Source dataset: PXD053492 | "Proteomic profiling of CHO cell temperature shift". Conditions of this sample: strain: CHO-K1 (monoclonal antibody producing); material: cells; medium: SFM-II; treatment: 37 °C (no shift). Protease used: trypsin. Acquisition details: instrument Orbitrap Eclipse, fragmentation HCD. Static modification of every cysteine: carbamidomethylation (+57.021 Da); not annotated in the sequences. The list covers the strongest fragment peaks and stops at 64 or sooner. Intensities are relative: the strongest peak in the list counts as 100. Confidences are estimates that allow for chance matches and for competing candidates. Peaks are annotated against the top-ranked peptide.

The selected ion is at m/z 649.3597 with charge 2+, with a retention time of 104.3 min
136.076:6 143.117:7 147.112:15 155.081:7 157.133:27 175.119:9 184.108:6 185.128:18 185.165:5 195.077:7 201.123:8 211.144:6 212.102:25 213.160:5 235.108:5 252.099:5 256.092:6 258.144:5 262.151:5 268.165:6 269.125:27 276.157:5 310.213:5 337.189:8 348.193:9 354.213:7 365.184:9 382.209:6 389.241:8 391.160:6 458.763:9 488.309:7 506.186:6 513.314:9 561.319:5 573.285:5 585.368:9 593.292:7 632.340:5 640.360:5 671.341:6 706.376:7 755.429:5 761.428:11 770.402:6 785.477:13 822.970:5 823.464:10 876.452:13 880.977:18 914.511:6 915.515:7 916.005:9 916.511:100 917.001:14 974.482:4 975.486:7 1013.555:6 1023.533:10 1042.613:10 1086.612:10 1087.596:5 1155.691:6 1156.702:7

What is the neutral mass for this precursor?
The value is 1296.705 Da, the product of (m/z − 1.00728) and 2.

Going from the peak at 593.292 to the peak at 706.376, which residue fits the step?
The step is 113.084; leucine or isoleucine (L/I) has residue mass 113.084 and matches it.

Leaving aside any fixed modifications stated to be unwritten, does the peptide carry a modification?
No modifications to list.

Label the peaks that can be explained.
147.11	y1 +K
593.29	y5
706.38	y6 +L
916.51	y8 +PL
458.76	y8 2+
1086.61	y10 +GL
212.10	b2 +NP
269.13	b3 +G
382.21	b4 +L
195.08	b2-NH3
252.10	b3-NH3
365.18	b4-NH3
184.11	a2
354.21	a4
640.36	p-H2O 2+
268.17	int(PGL)
671.34	int(PLLTDM)

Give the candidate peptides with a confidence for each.
NPGLPLLTDMVK, 0.99

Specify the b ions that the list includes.
b2, b3 and b4.

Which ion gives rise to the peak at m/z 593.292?
What appears at m/z 593.292 is y5, namely the last 5 residues (TDMVK), charge 1+.

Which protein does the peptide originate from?
Mannosyl-oligosaccharide glucosidase (Mogs, A0A9J7K0I4), residues 266 to 277; number of other genes with the same peptide: 3.

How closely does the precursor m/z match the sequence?
The calculated m/z is 649.3629, so the error is -4.9 ppm.